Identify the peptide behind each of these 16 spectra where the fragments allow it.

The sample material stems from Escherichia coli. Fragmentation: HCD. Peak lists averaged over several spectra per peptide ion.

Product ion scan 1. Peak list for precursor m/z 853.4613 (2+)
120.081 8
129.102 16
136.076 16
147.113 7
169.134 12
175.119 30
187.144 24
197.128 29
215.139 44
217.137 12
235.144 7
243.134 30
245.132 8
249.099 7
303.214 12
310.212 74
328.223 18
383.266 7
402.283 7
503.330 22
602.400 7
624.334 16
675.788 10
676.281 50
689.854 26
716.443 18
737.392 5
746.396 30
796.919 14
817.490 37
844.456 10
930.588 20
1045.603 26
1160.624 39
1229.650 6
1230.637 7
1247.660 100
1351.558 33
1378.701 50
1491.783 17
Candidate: LTLMSDDLTNVTVKR, probability 99%
Calculated monoisotopic mass: 1704.9080 Da
Residues the ladder does not order: D7-L8
Ions assigned: 1247.66 [y11]; 310.21 [b3-H2O]; 1378.70 [y12]; 215.14 [b2]; 1160.62 [y10]; 817.49 [y7]; 175.12 [y1]; 746.40 [y13++]; 197.13 [b2-H2O]; 1045.60 [y9]; 689.85 [y12++]; 187.14 [a2]; 503.33 [y4]; 328.22 [b3]; 716.44 [y6]; 1491.78 [y13]; 624.33 [y11++]; 796.92 [y14++]; 217.14 [int LM-CO]; 303.21 [y2]; 844.46 [parent-H2O++]; 245.13 [int LM]; 1230.64 [y11-NH3]; 602.40 [y5]; 402.28 [y3]; 1229.65 [y11-H2O]; 737.39 [y13-H2O++]

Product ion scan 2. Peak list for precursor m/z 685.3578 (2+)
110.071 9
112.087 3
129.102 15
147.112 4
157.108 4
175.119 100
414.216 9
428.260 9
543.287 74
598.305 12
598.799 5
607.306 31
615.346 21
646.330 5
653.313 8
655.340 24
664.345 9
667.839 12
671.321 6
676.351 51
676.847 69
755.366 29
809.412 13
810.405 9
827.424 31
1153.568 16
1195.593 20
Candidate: LTGRDPDFHRR, probability 90%
Calculated monoisotopic mass: 1368.7011 Da
Residues the ladder does not order: L1-R4, P6-D7, F8-R10
Ions assigned: 175.12 [y1]; 543.29 [b5]; 676.85 [parent-NH3++]; 676.35 [parent-H2O++]; 827.42 [y6]; 755.37 [b7]; 615.35 [y4]; 1195.59 [b10]; 809.41 [y6-H2O]; 598.31 [b10++]; 428.26 [b4]; 110.07 [imm H]; 414.22 [y6++]; 810.41 [y6-NH3]; 653.31 [int PDFHR]; 598.80 [b10++ isotope]; 157.11 [y1-H2O]; 112.09 [imm R-NH3]

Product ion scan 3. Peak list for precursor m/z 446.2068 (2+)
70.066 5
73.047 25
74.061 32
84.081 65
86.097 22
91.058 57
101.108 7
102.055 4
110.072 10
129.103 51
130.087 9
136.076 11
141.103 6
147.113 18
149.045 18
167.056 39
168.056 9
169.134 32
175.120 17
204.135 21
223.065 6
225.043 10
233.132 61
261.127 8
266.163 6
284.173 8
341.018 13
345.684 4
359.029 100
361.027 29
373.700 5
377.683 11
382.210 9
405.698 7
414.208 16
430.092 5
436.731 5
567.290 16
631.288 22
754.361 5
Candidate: M(+15.99)IAEM(+15.99)HK, probability 99%
Calculated monoisotopic mass: 890.3990 Da
Residues the ladder does not order: M1-I2, A3-M5
Ions assigned: 84.08 [imm K-NH3]; 233.13 [a2]; 129.10 [y1-H2O]; 631.29 [y5]; 86.10 [imm L/I]; 147.11 [y1]; 414.21 [parent-CH4SO++]; 567.29 [y5-CH4SO]; 110.07 [imm H]; 130.09 [y1-NH3]; 284.17 [y2]; 261.13 [b2]; 101.11 [imm K]; 266.16 [y2-H2O]; 102.06 [imm E]

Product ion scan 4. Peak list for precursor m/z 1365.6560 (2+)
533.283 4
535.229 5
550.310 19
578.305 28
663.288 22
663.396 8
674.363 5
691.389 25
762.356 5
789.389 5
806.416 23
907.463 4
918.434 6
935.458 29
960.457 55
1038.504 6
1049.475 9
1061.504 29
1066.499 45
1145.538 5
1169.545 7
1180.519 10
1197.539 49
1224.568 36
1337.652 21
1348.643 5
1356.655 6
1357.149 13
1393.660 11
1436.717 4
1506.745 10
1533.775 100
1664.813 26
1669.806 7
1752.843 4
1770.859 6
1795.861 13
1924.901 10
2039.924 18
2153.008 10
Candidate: LVNNHLDEMMPVIYTPTVGAAC(+57.02)ER, probability 99%
Calculated monoisotopic mass: 2729.2975 Da
Residues the ladder does not order: L1-N4, P16-T17, G19-A20, A21-R24
Ions assigned: 1533.78 [y14]; 960.46 [y9]; 1197.54 [b10]; 1066.50 [b9]; 1224.57 [y11]; 935.46 [b8]; 1061.50 [y10]; 578.31 [b5]; 1664.81 [y15]; 691.39 [b6]; 806.42 [b7]; 663.29 [y6]; 1337.65 [y12]; 550.31 [a5]; 2039.92 [y18]; 1795.86 [y16]; 1357.15 [parent-NH3++]; 1393.66 [b12]; 1924.90 [y17]; 2153.01 [y19]; 1180.52 [b10-NH3]; 1506.75 [b13]; 1049.48 [b9-NH3]; 663.40 [a6]; 1669.81 [b14]; 1169.55 [a10]; 918.43 [b8-NH3]; 1038.50 [a9]; 1356.66 [parent-H2O++]; 1770.86 [b15]; 535.23 [y4]; 762.36 [y7]; 1145.54 [y20++]; 674.36 [b6-NH3]; 789.39 [b7-NH3]; 907.46 [a8]; 1436.72 [y13]; 1752.84 [b15-H2O]

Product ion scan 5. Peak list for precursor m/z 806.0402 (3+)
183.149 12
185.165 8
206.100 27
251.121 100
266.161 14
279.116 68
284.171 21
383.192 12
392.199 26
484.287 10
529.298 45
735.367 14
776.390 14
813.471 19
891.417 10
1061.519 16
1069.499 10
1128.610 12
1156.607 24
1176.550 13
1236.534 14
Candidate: MFLVDSHC(+57.02)HLDGLDYESLHK, probability 90%
Calculated monoisotopic mass: 2415.0988 Da
Residues the ladder does not order: M1-F2, V4-L10, G12-L13, Y15-E16, S17-L18, H19-K20
Ions assigned: 251.12 [a2]; 279.12 [b2]; 392.20 [b3]; 284.17 [y2]; 1061.52 [y9]; 266.16 [y2-H2O]; 776.39 [y6]; 1176.55 [y10]; 1069.50 [y18++]; 484.29 [y4]; 891.42 [y7]

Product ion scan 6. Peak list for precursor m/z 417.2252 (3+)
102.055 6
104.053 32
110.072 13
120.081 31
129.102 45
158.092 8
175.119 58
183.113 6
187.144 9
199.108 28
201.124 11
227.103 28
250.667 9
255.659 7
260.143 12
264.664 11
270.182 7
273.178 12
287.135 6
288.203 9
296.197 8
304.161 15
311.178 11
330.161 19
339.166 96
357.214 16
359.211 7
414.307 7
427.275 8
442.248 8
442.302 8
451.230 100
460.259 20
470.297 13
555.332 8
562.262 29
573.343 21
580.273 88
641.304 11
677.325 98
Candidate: MKVTLPEFER, probability 98%
Calculated monoisotopic mass: 1248.6536 Da
Residues the ladder does not order: M1-K2
Ions assigned: 451.23 [y3]; 677.33 [y5]; 339.17 [y5++]; 580.27 [y4]; 175.12 [y1]; 104.05 [imm M]; 120.08 [imm F]; 562.26 [y4-H2O]; 227.10 [int PE]; 199.11 [int PE-CO]; 573.34 [b5]; 460.26 [b4]; 330.16 [y5-H2O++]; 304.16 [y2]; 260.14 [b2]; 201.12 [int VT]; 442.25 [b4-H2O]; 442.30 [int KVTL]; 158.09 [y1-NH3]; 555.33 [b5-H2O]; 359.21 [b3]; 102.06 [imm E]; 287.14 [y2-NH3]; 183.11 [int VT-H2O]

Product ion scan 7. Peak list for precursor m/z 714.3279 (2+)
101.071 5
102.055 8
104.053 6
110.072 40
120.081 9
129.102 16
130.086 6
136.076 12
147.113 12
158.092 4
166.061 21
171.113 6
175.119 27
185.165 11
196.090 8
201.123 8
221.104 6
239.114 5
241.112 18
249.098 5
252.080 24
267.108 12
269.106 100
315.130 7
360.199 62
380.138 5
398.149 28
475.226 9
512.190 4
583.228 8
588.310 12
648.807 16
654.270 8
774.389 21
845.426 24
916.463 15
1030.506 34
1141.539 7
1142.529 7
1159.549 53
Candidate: MHENAAWLDGQR, probability 99%
Calculated monoisotopic mass: 1426.6412 Da
Residues the ladder does not order: G10-Q11
Ions assigned: 269.11 [b2]; 360.20 [y3]; 1159.55 [y10]; 110.07 [imm H]; 1030.51 [y9]; 398.15 [b3]; 175.12 [y1]; 845.43 [y7]; 774.39 [y6]; 241.11 [a2]; 648.81 [y11++]; 916.46 [y8]; 267.11 [int HE]; 588.31 [y5]; 475.23 [y4]; 583.23 [b5]; 102.06 [imm E]; 654.27 [b6]; 315.13 [int ENA]; 1142.53 [y10-NH3]; 1141.54 [y10-H2O]; 104.05 [imm M]; 380.14 [b3-H2O]; 101.07 [imm Q]; 239.11 [int HE-CO]; 249.10 [int HE-H2O]; 512.19 [b4]; 158.09 [y1-NH3]

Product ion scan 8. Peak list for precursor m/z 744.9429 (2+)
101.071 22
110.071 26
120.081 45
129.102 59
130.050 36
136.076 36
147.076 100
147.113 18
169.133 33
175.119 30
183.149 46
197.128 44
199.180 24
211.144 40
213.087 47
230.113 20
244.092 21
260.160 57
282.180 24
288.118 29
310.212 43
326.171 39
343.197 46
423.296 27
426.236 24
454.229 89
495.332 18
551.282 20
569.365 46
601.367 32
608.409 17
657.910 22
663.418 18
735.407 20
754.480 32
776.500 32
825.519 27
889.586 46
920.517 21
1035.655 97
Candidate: LPDQPLAGKPVLIQ, probability 99%
Calculated monoisotopic mass: 1487.8712 Da
Residues the ladder does not order: L1-P2, G8-K9, P10-L12
Ions assigned: 147.08 [y1]; 1035.66 [y10]; 454.23 [b4]; 260.16 [y2]; 213.09 [int PD]; 569.37 [y5]; 183.15 [a2]; 197.13 [int PV]; 310.21 [int PVL]; 211.14 [b2]; 326.17 [b3]; 130.05 [y1-NH3]; 169.13 [int PV-CO]; 754.48 [y7]; 825.52 [y8]; 423.30 [int PVLI]; 426.24 [a4]; 282.18 [int PLA]; 101.07 [imm Q]; 244.09 [int DQ]; 920.52 [b9]; 551.28 [b5]; 735.41 [b7]

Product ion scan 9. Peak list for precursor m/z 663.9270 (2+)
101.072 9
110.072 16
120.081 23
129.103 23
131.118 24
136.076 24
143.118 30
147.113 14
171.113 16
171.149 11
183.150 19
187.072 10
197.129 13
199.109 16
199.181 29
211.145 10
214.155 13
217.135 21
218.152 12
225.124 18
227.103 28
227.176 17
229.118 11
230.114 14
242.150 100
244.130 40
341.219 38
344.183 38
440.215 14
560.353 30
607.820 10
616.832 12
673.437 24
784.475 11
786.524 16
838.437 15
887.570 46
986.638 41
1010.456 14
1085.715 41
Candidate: LQVVTLLGSLRK, probability 99%
Calculated monoisotopic mass: 1325.8395 Da
Residues the ladder does not order: L1-Q2, G8-R11
Ions assigned: 242.15 [b2]; 887.57 [y8]; 1085.72 [y10]; 986.64 [y9]; 341.22 [b3]; 560.35 [y5]; 143.12 [int LG-CO]; 199.18 [int LL-CO]; 673.44 [y6]; 129.10 [y1-H2O]; 225.12 [b2-NH3]; 227.18 [int LL]; 171.11 [int LG]; 786.52 [y7]; 147.11 [y1]; 214.16 [a2]; 101.07 [imm Q]

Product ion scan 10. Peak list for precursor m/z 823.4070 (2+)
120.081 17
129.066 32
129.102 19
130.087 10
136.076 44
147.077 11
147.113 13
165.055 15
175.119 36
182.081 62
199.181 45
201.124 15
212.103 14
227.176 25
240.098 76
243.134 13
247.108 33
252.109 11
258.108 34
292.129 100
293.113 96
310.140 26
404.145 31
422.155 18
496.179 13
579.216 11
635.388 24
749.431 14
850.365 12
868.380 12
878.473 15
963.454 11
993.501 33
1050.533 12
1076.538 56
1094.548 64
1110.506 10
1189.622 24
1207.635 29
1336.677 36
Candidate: LLTGIHNEDTIEQY, probability 99%
Calculated monoisotopic mass: 1644.7995 Da
Residues the ladder does not order: T3-H6
Ions assigned: 292.13 [y2-H2O]; 293.11 [y2-NH3]; 240.10 [int EQ-H2O]; 1094.55 [b10]; 182.08 [y1]; 1076.54 [b10-H2O]; 199.18 [a2]; 136.08 [imm Y]; 1336.68 [b12]; 258.11 [int EQ]; 993.50 [b9]; 1207.64 [b11]; 310.14 [y2]; 227.18 [b2]; 1189.62 [b11-H2O]; 635.39 [b6]; 422.16 [y3-NH3]; 878.47 [b8]; 749.43 [b7]; 243.13 [int IE]; 496.18 [int HNED]; 252.11 [int HN]

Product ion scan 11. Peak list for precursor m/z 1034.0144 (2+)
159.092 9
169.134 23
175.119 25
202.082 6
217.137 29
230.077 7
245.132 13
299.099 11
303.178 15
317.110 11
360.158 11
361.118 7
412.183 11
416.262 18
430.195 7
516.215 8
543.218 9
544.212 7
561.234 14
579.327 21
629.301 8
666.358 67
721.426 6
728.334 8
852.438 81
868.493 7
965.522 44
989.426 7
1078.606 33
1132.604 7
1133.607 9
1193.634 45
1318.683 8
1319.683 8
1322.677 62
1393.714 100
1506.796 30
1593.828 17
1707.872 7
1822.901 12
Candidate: LMDNSLAEDLLWSYLQR, probability 99%
Calculated monoisotopic mass: 2066.0143 Da
Residues the ladder does not order: L1-M2
Ions assigned: 1393.71 [y11]; 852.44 [y6]; 666.36 [y5]; 1322.68 [y10]; 1193.63 [y9]; 965.52 [y7]; 1078.61 [y8]; 1506.80 [y12]; 217.14 [a2]; 175.12 [y1]; 579.33 [y4]; 416.26 [y3]; 1593.83 [y13]; 303.18 [y2]; 561.23 [b5]; 245.13 [b2]; 1822.90 [y15]; 299.10 [int DNS-H2O]; 317.11 [int DNS]; 360.16 [b3]; 159.09 [imm W]; 728.33 [b7-NH3]; 544.21 [b5-NH3]; 989.43 [b9]; 230.08 [int DN]; 430.20 [int DNSL]; 1707.87 [y14]; 361.12 [int MDN]; 202.08 [int NS]

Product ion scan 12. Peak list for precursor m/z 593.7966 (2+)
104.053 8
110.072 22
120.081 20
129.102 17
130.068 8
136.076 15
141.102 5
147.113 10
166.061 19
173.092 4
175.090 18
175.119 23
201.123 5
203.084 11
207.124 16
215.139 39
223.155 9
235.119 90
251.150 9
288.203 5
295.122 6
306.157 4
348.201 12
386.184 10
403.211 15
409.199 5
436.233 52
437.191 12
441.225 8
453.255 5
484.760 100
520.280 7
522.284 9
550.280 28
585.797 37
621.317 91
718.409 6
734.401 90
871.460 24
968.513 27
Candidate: M(+15.99)APHIAFPMR, probability 99%
Calculated monoisotopic mass: 1185.5787 Da
Residues the ladder does not order: none
Ions assigned: 484.76 [y8++]; 621.32 [y5]; 734.40 [y6]; 235.12 [int PH]; 436.23 [y7++]; 550.28 [y4]; 968.51 [y8]; 871.46 [y7]; 175.12 [y1]; 110.07 [imm H]; 120.08 [imm F]; 207.12 [int PH-CO]; 403.21 [y3]; 348.20 [int PHI]; 386.18 [y3-NH3]; 251.15 [int HI]; 223.16 [int HI-CO]; 104.05 [imm M]; 441.23 [b8++]; 520.28 [y9++]; 306.16 [y2]

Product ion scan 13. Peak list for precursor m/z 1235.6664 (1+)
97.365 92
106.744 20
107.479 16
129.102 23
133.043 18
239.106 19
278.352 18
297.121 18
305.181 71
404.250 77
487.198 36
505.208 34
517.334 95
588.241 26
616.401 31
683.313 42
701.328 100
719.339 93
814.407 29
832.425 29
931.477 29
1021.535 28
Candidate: LTTGC(+57.02)SVIVTGK, probability 90%
Calculated monoisotopic mass: 1234.6591 Da
Residues the ladder does not order: L1-T2, T3-S6, T10-K12
Ions assigned: 701.33 [b7-H2O]; 517.33 [y5]; 719.34 [b7]; 404.25 [y4]; 305.18 [y3]; 616.40 [y6]; 814.41 [b8-H2O]; 832.43 [b8]; 1021.54 [y10]; 129.10 [y1-H2O]; 133.04 [imm C(cam)]

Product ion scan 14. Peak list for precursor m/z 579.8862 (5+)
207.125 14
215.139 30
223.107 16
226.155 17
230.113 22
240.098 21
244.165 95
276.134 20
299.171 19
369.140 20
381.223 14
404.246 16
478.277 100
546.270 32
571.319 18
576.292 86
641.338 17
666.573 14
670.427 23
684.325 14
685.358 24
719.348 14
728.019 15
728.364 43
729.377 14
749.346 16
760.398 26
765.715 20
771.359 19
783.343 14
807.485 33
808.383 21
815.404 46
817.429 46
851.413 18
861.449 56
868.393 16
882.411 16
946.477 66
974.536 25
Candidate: LTQEQLDNFRQEVHGN(+0.98)GLSSYPHPK, probability 70%; LTQEQLDN(+0.98)FRQEVHGNGLSSYPHPK, probability 20%
Ions assigned, assuming the first: 478.28 [y4]; 244.17 [y2]; 815.40 [y7]; 546.27 [int NFRQ]; 215.14 [b2]; 230.11 [int TQ]; 641.34 [y5]; 226.16 [y2-H2O]; 381.22 [y3]

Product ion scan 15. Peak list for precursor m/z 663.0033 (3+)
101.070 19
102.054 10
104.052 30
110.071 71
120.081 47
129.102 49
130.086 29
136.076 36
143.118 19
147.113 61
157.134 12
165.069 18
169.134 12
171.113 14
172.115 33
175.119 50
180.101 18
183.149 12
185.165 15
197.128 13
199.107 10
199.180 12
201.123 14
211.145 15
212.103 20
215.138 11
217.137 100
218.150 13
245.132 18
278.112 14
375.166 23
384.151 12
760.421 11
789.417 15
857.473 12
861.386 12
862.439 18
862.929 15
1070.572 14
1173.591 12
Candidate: MIEAGAAAVHFEDQLASVK, probability 60%
Ions assigned: 217.14 [a2]; 110.07 [imm H]; 147.11 [y1]; 129.10 [y1-H2O]; 120.08 [imm F]; 104.05 [imm M]; 130.09 [y1-NH3]; 143.12 [int AV-CO]; 101.07 [imm Q]; 245.13 [b2]; 862.44 [b17-H2O++]; 862.93 [b17-NH3++]; 171.11 [int AV]; 1173.59 [y10]; 760.42 [y7]; 102.05 [imm E]

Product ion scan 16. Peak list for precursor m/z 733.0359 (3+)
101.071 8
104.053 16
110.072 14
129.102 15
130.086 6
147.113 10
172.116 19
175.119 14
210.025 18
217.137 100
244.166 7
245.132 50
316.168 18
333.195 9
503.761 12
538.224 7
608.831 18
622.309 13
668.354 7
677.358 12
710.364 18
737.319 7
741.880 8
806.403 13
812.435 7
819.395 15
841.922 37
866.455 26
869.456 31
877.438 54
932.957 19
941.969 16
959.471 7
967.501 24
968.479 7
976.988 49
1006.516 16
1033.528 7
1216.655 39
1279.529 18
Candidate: MLAQAAEEHPLHGGTGIAHTR, probability 99%
Calculated monoisotopic mass: 2196.0858 Da
Residues the ladder does not order: P10-L11, G14-T20
Ions assigned: 217.14 [a2]; 877.44 [y17++]; 245.13 [b2]; 976.99 [y19++]; 1216.66 [y12]; 841.92 [y16++]; 869.46 [y9]; 932.96 [y18-NH3++]; 316.17 [b3]; 608.83 [y12++]; 1006.52 [y10]; 104.05 [imm M]; 175.12 [y1]; 110.07 [imm H]; 806.40 [y15++]; 677.36 [y13++]; 503.76 [y10++]; 741.88 [y14++]; 101.07 [imm Q]; 1033.53 [y20++]; 668.35 [y13-H2O++]; 968.48 [y19-NH3++]; 812.44 [y8]